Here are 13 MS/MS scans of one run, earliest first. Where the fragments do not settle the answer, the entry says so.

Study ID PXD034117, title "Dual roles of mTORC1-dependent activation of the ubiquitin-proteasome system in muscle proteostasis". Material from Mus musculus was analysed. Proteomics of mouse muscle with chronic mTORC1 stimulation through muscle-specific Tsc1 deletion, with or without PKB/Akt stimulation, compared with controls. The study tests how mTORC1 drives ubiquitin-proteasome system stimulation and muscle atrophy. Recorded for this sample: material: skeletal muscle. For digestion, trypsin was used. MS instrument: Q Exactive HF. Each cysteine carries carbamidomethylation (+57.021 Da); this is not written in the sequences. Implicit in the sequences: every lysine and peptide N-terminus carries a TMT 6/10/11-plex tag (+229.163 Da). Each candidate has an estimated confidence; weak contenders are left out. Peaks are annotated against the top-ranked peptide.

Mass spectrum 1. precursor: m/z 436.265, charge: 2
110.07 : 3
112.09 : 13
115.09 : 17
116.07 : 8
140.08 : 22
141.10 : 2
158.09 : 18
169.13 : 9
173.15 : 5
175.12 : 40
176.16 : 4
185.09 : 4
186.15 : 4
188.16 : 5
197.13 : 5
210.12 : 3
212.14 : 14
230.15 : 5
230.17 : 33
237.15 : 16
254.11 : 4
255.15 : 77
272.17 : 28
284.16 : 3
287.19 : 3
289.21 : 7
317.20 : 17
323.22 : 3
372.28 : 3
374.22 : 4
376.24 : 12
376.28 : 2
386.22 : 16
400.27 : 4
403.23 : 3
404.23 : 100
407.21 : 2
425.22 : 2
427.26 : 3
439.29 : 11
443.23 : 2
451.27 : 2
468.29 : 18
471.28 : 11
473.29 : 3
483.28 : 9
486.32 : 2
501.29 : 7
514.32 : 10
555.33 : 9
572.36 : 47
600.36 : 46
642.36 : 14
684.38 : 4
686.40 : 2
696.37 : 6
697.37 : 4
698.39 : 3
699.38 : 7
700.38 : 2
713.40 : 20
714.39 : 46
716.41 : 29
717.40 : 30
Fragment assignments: none made
Possible identities: unidentified

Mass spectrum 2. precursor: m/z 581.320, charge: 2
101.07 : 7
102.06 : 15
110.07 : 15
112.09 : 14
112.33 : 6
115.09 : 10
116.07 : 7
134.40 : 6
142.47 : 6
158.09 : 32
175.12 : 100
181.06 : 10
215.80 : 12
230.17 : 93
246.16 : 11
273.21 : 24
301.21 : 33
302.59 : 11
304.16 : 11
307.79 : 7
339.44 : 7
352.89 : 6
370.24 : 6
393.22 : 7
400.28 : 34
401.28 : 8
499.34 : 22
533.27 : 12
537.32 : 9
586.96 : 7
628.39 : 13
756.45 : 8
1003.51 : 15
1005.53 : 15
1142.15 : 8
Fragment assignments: none made
Possible identities: no confident match

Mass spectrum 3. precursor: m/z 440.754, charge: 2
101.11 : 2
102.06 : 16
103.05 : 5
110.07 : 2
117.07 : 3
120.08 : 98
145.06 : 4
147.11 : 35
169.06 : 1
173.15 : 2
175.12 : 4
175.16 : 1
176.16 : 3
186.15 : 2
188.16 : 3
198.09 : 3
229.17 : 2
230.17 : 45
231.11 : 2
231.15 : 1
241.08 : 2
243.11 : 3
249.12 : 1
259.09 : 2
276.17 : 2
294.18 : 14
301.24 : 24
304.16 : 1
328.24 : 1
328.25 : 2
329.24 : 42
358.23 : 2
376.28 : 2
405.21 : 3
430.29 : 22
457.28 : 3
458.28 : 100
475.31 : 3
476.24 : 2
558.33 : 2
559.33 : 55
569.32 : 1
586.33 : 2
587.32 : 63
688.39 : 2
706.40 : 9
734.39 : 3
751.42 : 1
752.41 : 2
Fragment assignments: none made
Possible identities: none found

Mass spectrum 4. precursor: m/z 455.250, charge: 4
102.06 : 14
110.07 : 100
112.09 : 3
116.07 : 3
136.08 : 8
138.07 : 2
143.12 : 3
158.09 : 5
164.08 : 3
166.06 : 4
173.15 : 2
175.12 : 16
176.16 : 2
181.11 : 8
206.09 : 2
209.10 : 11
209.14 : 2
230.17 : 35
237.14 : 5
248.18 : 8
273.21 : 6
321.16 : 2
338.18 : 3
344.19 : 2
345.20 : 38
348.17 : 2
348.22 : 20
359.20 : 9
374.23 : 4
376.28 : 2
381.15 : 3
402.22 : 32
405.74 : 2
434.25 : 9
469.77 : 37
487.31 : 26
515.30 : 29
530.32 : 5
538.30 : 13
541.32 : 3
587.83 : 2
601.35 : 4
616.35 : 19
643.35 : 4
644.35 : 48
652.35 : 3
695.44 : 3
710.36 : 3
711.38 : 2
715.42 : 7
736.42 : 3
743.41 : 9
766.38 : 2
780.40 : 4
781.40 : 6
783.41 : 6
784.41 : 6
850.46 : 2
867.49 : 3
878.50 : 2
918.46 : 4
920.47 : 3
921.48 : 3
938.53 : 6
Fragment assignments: none made
Possible identities: no reliable match
Seems to contain ions of: DGIEVHAGDKYR (4+), giving y1 175.12, y2 338.18, b2 402.22, b3 515.30, b4 644.35, y3 695.44, b5 743.41, y5 867.49, y6 938.53

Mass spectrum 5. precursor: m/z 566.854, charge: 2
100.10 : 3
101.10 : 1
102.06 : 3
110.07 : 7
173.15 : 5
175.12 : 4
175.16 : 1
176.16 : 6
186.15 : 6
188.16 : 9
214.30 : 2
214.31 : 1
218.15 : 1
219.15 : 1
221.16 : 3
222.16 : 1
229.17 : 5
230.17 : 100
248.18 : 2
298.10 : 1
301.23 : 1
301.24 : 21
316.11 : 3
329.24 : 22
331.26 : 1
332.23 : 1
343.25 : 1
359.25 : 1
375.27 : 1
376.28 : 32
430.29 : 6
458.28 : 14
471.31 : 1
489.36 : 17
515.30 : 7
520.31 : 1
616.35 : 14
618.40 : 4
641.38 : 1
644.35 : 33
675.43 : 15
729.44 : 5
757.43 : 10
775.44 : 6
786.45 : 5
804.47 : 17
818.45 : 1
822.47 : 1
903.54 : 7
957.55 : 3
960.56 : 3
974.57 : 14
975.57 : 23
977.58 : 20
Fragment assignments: none made
Possible identities: unknown

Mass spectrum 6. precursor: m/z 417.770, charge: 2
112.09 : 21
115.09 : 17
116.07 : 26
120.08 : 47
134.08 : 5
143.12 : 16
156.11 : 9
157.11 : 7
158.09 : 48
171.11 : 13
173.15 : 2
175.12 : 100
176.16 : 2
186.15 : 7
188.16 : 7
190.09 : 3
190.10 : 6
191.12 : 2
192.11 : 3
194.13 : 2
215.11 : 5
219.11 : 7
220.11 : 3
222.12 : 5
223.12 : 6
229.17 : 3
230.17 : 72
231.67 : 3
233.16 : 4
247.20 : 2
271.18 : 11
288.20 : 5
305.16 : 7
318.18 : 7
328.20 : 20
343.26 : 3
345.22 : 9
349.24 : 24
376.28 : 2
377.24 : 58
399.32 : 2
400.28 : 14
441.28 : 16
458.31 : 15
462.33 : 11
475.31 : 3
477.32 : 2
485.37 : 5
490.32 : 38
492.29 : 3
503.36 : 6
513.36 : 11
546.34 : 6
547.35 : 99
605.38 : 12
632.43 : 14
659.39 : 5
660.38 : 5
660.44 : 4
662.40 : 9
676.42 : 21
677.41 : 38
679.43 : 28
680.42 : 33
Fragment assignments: none made
Possible identities: none found

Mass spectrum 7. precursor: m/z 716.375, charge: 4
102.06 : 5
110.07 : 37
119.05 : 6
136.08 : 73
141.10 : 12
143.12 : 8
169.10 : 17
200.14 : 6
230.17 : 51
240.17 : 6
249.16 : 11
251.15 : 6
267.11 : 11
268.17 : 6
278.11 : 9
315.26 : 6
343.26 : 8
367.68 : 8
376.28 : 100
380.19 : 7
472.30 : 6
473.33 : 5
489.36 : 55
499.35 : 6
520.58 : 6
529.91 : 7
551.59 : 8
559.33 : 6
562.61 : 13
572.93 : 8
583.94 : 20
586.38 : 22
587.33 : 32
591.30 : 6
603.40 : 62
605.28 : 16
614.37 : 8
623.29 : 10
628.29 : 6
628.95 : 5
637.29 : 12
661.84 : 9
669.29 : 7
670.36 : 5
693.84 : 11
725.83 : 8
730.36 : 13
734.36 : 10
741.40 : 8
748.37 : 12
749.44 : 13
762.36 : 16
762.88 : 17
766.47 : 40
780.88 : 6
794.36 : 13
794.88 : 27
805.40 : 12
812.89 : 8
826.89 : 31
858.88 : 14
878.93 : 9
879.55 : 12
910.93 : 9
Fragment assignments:
m/z 376.28: y1 +K
m/z 489.36: y2 +L
m/z 343.26: b1 +L
m/z 472.30: b2 +E
m/z 315.26: a1
m/z 102.06: immonium E
m/z 136.08: immonium Y
m/z 230.17: whole tag
Possible identities: {"LEWMGFIRYDGSNNYNPSLK": 0.45, "another sequence or form": 0.55}

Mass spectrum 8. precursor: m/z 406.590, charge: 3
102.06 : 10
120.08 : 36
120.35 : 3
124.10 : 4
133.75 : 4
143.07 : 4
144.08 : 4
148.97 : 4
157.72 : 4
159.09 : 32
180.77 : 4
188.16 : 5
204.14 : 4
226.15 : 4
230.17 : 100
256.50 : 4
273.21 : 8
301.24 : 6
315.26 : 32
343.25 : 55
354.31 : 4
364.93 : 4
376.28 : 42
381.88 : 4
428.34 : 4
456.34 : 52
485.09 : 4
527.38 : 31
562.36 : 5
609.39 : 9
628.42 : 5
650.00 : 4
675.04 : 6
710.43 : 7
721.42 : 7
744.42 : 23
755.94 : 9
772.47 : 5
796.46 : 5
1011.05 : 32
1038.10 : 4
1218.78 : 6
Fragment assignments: none made
Possible identities: not identified

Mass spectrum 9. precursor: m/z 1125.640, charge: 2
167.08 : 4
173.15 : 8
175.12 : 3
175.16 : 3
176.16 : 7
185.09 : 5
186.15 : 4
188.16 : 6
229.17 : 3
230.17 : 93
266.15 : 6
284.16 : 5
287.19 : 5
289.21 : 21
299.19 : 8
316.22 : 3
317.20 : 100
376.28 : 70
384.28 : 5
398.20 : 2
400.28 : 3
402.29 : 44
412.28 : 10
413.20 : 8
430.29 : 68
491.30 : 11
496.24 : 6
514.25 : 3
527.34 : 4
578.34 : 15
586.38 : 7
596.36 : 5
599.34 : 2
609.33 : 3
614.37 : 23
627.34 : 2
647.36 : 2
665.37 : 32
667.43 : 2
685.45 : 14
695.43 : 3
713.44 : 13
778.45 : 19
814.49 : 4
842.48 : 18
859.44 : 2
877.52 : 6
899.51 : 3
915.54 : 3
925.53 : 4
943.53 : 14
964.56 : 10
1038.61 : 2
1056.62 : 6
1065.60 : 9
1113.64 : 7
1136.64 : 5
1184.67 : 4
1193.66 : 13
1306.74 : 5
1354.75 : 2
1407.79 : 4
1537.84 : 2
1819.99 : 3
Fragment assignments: none made
Possible identities: no reliable match

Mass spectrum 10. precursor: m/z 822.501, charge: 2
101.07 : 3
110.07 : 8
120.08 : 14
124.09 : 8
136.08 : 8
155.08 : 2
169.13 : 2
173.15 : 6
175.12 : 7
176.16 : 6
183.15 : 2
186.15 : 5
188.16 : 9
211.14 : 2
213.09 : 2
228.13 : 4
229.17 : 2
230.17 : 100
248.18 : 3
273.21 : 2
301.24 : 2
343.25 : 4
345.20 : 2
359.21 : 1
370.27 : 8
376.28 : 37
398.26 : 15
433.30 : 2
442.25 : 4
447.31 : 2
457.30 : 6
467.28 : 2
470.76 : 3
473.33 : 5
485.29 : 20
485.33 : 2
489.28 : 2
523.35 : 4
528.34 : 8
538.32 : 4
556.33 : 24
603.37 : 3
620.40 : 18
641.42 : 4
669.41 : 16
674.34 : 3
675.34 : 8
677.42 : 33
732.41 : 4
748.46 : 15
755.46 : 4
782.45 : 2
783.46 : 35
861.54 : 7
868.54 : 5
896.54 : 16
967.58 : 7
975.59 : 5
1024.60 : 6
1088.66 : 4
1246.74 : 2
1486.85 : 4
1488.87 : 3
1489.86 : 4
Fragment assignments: none made
Possible identities: no confident match

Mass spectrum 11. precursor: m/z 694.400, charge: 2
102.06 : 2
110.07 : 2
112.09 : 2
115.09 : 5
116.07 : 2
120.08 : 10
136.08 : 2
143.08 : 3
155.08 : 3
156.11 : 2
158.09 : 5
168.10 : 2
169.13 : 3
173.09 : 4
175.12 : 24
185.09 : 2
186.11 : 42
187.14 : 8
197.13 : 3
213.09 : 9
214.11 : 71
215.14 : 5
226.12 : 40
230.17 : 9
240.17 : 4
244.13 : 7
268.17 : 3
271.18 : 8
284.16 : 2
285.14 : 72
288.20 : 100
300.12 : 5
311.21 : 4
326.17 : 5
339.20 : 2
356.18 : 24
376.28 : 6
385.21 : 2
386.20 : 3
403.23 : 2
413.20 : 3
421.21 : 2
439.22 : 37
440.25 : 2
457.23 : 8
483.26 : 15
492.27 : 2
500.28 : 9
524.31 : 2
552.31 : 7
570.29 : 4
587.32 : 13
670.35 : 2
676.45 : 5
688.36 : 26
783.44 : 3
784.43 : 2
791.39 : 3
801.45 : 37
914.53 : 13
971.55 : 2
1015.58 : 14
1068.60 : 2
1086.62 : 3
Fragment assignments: none made
Possible identities: not identified

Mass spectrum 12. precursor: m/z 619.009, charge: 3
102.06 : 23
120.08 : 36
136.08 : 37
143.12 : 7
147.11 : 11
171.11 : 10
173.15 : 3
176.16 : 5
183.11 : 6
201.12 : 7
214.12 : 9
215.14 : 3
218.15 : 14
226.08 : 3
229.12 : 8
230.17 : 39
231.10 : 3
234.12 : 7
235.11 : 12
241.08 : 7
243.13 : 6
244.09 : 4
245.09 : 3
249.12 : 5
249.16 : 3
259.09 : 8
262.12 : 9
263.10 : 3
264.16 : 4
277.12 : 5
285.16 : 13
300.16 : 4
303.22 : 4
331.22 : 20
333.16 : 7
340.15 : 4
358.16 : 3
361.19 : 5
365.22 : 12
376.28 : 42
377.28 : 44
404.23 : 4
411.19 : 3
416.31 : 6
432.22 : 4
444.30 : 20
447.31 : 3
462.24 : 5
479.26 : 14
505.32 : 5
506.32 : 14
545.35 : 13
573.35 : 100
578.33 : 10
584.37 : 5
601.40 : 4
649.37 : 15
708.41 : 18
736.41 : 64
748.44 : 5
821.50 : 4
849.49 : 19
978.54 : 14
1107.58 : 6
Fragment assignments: none made
Possible identities: unassigned

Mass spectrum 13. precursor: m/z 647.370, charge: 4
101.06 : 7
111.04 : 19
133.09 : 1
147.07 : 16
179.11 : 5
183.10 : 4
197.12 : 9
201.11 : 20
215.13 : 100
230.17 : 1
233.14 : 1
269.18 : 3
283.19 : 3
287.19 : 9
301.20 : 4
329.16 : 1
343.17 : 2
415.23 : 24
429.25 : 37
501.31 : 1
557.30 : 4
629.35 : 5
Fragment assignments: none made
Possible identities: none found